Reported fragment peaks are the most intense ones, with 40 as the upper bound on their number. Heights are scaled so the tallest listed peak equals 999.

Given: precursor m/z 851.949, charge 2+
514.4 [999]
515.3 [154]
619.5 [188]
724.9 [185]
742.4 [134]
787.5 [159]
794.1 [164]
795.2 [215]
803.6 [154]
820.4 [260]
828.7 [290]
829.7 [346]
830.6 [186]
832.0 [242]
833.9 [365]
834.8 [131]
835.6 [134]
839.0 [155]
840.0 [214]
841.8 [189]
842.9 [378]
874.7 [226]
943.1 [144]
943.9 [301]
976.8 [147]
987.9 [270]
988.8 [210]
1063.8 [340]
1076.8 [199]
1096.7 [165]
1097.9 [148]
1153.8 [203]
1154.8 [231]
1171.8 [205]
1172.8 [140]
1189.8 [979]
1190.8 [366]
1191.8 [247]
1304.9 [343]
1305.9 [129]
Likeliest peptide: WLVLQSM(ox)SDIPGNVK
Certainty: 99%
Molecular formula: C76H123N19O23S; Intensity explained: 50%; Bond coverage: 7 of 14; Order not shown by the fragments: W1-V3, L4-Q5, P11-K15
Labelled peaks: y(5) (514.4) | b(10) (1189.8) | prec-H2O^2 (842.9) | b(10) M+1 (1190.8) | y(8) (829.7) | y(12) (1304.9) | y(10) (1063.8) | b(7) (874.7) | b(10)-H2O (1171.8) | b(9) (1076.8) | y(8) M+1 (830.6) | y(5) M+1 (515.3) | y(9) (976.8) | y(7) (742.4) | y(12) M+1 (1305.9)

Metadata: Biological source: Selaginella moellendorffii. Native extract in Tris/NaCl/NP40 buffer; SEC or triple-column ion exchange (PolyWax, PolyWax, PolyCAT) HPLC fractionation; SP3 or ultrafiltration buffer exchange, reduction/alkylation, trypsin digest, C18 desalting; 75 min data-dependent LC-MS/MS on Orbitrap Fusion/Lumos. Experimental condition: run type: fraction series; material: green tissue; extract: native protein extract, size exclusion chromatography; fraction: SEC fraction 26. Proteins were digested with trypsin. The data come from Orbitrap Fusion Lumos. Fragments were measured at unit resolution, so match them within 0.5 m/z.